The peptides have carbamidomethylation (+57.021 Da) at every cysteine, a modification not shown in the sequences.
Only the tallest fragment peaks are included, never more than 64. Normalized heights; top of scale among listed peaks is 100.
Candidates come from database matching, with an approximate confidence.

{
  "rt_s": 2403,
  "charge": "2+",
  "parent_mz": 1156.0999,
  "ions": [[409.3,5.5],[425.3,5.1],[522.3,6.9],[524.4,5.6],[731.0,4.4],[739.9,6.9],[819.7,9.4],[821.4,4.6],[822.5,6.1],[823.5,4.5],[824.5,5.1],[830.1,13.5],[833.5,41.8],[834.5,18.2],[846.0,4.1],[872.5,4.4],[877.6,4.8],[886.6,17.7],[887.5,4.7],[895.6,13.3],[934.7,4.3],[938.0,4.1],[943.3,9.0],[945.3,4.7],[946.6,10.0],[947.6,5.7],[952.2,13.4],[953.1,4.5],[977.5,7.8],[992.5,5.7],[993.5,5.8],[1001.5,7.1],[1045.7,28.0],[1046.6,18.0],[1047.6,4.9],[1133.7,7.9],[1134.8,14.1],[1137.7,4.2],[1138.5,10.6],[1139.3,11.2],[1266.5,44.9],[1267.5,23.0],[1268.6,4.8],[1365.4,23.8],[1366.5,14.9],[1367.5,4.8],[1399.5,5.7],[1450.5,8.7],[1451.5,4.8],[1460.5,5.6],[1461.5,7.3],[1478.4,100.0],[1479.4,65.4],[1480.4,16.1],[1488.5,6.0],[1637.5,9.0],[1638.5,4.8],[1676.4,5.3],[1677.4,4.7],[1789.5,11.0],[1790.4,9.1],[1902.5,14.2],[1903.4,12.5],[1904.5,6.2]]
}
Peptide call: ASNTGAGDRFSSDVLPTLLVYK (prob. 0.90)
Modifications: none | Elemental formula: C102H163N27O34 | Theoretical neutral mass: 2310.1856 Da | Explained intensity: 67% | Backbone bonds with an ion: 8 of 21 | Protein: Phosducin (Pdc, P20942) | Species: Rattus norvegicus
Ion assignments: 1478.4: b15 | 1479.4: b15 13C | 1266.5: b13 | 833.5: y7 | 1045.7: y9 | 1365.4: b14 | 1267.5: b13 13C | 834.5: y7 13C | 1046.6: y9 13C | 1366.5: b14 13C | 830.1: b9 | 952.2: b19^2 | 895.6: b18^2 | 1789.5: b18 | 946.6: y8 | 819.7: y14^2 | 1790.4: b18 13C | 1637.5: y14 | 1450.5: a15 | 977.5: b10 | 1461.5: b15-17 | 522.3: y4 | 947.6: y8 13C | 1460.5: b15-18 | 409.3: y3 | 1638.5: y14 13C

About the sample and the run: Source species: Rattus norvegicus. The study tests whether topical eye drops of DHED, a retina-targeted prodrug of 17β-estradiol, protect visual function and the retinal proteome after optic nerve crush in ovariectomized middle-aged female Brown Norway rats. Retinas from crushed and contralateral eyes of sham-operated rats, crushed eyes of ovariectomized rats given DHED or vehicle, and retinas of young intact females as a reference were analysed by label-free shotgun proteomics. The sample: strain: Brown Norway; material: retina. The digestion used trypsin. The peptides were measured on LTQ Orbitrap Velos. The fragment scans are low resolution (about ±0.5 m/z).